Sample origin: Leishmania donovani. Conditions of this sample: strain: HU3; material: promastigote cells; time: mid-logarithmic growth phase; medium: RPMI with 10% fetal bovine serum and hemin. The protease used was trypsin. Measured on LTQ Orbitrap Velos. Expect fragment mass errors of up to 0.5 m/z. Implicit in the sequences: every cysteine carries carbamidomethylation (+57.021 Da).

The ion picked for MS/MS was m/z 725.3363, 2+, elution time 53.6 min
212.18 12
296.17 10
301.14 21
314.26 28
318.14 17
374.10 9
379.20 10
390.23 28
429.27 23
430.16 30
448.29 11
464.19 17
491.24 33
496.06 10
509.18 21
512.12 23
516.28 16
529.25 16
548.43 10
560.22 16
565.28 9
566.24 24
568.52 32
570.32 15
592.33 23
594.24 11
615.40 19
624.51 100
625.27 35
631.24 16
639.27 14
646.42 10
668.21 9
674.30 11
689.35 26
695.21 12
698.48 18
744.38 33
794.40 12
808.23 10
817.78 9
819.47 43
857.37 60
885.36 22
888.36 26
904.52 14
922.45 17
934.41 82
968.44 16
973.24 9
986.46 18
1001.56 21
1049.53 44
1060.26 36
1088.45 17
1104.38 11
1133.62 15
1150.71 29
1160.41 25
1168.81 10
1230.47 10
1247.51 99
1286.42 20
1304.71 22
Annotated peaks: y3 +NEK = 390.23, y4 +T = 491.24, y5 +T = 592.33, y7 +IN = 819.47, y8 +D = 934.41, y9 +D = 1049.53, y11 +PT = 1247.51, y11(2+) = 624.51, b5 = 516.28, b6 +D = 631.24, b7 +I = 744.38, y6-17 = 689.35
Proposed sequence: MAPTDDINTTNEK
Conf.: high, 99%
Modifications: none | Formula: C58H96N16O25S | Calculated monoisotopic mass: 1448.6453 Da | Precursor error: +8.8 ppm | Share of listed intensity explained: 37% | Backbone bonds with an ion: 8 of 12 | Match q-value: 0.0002 | Measured neutral mass: 1448.658 Da